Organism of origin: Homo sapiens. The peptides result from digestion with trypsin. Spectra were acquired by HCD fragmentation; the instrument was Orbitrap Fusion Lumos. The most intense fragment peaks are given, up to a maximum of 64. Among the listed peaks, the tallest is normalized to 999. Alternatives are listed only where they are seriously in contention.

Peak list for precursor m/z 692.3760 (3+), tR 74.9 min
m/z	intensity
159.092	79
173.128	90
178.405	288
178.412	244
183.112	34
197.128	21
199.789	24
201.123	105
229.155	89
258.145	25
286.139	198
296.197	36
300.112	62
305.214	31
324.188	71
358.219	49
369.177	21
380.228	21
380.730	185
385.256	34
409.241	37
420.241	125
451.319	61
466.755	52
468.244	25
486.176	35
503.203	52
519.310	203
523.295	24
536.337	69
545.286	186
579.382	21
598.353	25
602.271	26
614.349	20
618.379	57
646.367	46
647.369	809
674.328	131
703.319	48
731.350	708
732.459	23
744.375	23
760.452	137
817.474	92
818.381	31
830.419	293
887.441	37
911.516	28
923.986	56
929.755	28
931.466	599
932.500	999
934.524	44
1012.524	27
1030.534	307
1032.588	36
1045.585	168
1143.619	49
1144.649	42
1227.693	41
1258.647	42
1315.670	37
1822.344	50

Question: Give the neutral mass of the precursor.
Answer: Multiplying (m/z − 1.00728) by 3 gives a neutral mass of 2074.106 Da.

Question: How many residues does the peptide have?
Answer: The peptide has 16 residues.

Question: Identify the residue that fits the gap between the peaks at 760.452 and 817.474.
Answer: The distance between the peaks is 57.022, which fits the residue mass of glycine (G), 57.021.

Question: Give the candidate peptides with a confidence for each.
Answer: [TMTpro]-DVQIGDIVTVGEC[Carbamidomethyl]RPL
P(correct): 0.99

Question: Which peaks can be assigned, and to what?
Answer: 173.128 is VT-CO internal, 183.112 is VT-H2O internal, 201.123 is VT internal, 229.155 is y2, 258.145 is TVG internal, 286.139 is IGD internal, 305.214 is cleaved tag, 385.256 is y3, 420.241 is b1, 503.203 is GEC[Carbamidomethyl]R internal, 519.310 is b2, 545.286 is y4, 647.369 is b3, 674.328 is y5, 731.350 is y6, 732.459 is a4, 760.452 is b4, 817.474 is b5, 830.419 is y7, 923.986 is b14^2, 931.466 is y8, 932.500 is b6, 1012.524 is y9-H2O, 1030.534 is y9, 1045.585 is b7, 1143.619 is y10, 1144.649 is b8, 1227.693 is b9-H2O, 1258.647 is y11, 1315.670 is y12